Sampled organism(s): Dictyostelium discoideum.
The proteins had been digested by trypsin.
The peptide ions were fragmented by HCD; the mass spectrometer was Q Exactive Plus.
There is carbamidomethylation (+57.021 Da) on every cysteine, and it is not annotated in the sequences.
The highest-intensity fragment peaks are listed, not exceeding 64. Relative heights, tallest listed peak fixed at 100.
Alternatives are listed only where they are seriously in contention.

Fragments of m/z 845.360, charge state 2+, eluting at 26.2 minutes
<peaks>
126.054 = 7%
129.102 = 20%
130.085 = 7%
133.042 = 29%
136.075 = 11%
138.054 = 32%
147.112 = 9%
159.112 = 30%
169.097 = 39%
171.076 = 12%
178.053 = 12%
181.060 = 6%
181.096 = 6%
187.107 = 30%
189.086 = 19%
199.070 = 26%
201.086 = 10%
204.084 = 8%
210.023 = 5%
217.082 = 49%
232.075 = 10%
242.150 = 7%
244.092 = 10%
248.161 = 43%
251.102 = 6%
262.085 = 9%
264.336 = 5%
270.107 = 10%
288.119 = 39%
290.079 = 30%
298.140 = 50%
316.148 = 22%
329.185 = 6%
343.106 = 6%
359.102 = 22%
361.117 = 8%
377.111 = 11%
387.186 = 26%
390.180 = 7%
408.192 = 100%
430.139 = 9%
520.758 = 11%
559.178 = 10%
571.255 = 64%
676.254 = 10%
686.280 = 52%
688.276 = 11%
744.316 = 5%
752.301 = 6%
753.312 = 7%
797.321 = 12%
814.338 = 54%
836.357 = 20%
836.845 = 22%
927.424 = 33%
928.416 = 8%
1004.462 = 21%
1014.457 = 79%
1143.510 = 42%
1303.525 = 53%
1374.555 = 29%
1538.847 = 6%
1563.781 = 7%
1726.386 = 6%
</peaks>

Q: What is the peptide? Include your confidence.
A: VSEACESLQDYCTK
Est. probability: 99%

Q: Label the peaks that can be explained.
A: [(147.112, "y1+"), (248.161, "y2+"), (408.192, "y3+"), (571.255, "y4+"), (686.280, "y5+"), (814.338, "y6+"), (927.424, "y7+"), (1014.457, "y8+"), (1143.510, "y9+"), (1303.525, "y10+"), (1374.555, "y11+"), (752.301, "y12++"), (187.107, "b2+"), (316.148, "b3+"), (387.186, "b4+"), (676.254, "b6+"), (129.102, "y1-H2O+"), (130.085, "y1-NH3+"), (390.180, "y3-H2O+"), (797.321, "y6-NH3+"), (169.097, "b2-H2O+"), (298.140, "b3-H2O+"), (159.112, "a2+"), (836.357, "precursor-H2O++"), (836.845, "precursor-NH3++"), (189.086, "internal SE-CO"), (199.070, "internal SE-H2O"), (201.086, "internal EA"), (217.082, "internal SE"), (232.075, "internal AC"), (242.150, "internal LQ"), (244.092, "internal QD"), (262.085, "internal CT"), (270.107, "internal SEA-H2O"), (288.119, "internal SEA"), (290.079, "internal CE"), (343.106, "internal EAC-H2O"), (359.102, "internal CES-H2O"), (361.117, "internal EAC"), (377.111, "internal CES"), (133.042, "immonium C(cam)"), (136.075, "immonium Y")]

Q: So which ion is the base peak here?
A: The signal at m/z 408.192 is annotated y3+: the last 3 residues (CTK), charge 1+.

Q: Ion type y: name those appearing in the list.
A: y1, y2, y3, y4, y5, y6, y7, y8, y9, y10, y11 and y12.